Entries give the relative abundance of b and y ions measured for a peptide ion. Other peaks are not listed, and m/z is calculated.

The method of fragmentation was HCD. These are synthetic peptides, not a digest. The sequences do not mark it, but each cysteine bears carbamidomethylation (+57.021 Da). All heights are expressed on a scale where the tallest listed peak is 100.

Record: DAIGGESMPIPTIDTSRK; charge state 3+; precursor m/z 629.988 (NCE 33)
147.113 7 y1
187.071 28 b2
300.155 9 b3
303.214 1 y2
357.177 6 b4
414.198 1 b5
459.256 40 y8 2+
491.294 13 y4
564.325 15 y10 2+
606.321 12 y5
629.845 19 y11 2+
719.405 8 y6
766.393 3 y14 2+
794.904 16 y15 2+
820.452 7 y7
851.446 1 y16 2+
917.505 100 y8
1030.589 7 y9
1127.642 60 y10
1258.682 1 y11

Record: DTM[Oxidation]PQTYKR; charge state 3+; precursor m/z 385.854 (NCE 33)
175.119 76 y1
217.082 18 b2
233.642 6 y3 2+
303.214 31 y2
396.722 83 y6 2+
466.277 31 y3
567.325 100 y4
695.383 64 y5
792.436 37 y6

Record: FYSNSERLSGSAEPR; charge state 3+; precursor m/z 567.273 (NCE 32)
175.119 6 y1
272.172 20 y2
311.139 6 b2
398.171 1 b3
442.698 1 b7 2+
472.251 1 y4
486.765 3 y9 2+
551.286 1 y10 2+
571.267 1 b10 2+
594.802 6 y11 2+
616.305 4 y6
650.302 1 b12 2+
651.823 11 y12 2+
695.339 100 y13 2+
703.337 4 y7
763.350 1 b14 2+
776.871 24 y14 2+
816.421 3 y8

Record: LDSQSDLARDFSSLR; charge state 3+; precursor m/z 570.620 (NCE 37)
175.119 21 y1
229.118 24 b2
288.203 2 y2
316.150 4 b3
375.235 2 y3
440.735 2 y7 2+
444.209 1 b4
462.267 5 y4
476.254 6 y8 2+
531.241 1 b5
532.796 52 y9 2+
590.309 11 y10 2+
609.336 22 y5
633.826 49 y11 2+
646.268 1 b6
697.855 14 y12 2+
724.362 12 y6
741.371 100 y13 2+
768.370 1 b14 2+
798.884 69 y14 2+
1422.650 1 b13